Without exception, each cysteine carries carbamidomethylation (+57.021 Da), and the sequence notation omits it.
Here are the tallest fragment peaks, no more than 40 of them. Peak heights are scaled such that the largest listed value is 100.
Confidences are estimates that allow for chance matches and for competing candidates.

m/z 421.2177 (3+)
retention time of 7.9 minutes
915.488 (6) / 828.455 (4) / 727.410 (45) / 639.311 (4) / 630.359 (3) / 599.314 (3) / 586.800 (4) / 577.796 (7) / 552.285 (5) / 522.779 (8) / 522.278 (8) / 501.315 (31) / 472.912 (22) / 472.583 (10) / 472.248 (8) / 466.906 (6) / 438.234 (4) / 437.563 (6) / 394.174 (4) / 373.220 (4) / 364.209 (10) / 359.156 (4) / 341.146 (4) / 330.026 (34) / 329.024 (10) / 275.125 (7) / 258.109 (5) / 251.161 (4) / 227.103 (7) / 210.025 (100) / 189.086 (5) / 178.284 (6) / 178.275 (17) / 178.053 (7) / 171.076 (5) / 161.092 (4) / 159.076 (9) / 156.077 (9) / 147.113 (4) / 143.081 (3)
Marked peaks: y1 +K (147.11), y4 +PTR (501.32), y4^2 (251.16), y5 +E (630.36), y6 +P (727.41), y6^2 (364.21), y7 +T (828.46), y8 +S (915.49), y10^2 +ST (552.29), b2 +AS (159.08), y11-H2O^2 (586.80)
Possible identities:
  ASSTSTPEPTRK 0.99
Calculated monoisotopic mass: 1260.6310 Da
Bond coverage: 7 of 11
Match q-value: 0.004
Source protein: Protein enabled homolog (ENAH, Q8N8S7)
Residues: 484-495
Species: Homo sapiens
Measured neutral mass: 1260.631 Da

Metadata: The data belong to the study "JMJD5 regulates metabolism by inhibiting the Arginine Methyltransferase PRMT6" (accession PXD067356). Species listed for the study: Homo sapiens and Mus musculus. Protease used: trypsin. MS2 spectra: HCD, acquired on Orbitrap Fusion Lumos.